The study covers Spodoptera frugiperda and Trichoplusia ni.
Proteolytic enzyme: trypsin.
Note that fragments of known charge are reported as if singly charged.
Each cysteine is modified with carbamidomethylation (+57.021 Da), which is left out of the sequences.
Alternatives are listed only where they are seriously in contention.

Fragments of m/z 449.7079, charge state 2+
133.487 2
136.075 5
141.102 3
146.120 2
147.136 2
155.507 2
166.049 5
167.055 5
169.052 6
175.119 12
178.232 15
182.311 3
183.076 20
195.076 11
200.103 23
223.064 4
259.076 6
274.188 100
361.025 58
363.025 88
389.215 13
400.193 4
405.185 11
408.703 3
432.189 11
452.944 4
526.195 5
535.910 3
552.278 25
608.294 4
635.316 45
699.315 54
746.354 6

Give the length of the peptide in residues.
7 residues.

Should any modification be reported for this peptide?
Yes. The peptide carries the following: oxidation on M3.

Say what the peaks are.
Y immonium	136.075
y1	175.119
b2-NH3	183.076
b2	200.103
y2	274.188
y3	389.215
y6-H2O^2+	405.185
y4	552.278
y5-CH4SO	635.316
y5	699.315

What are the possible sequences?
AQM(ox)YDVR
Est. probability: 0.99

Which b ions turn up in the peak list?
b2.

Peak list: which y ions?
y1, y2, y3, y4 and y5.

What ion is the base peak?
The signal at m/z 274.188 is annotated y2: the last 2 residues (VR), charge 1+.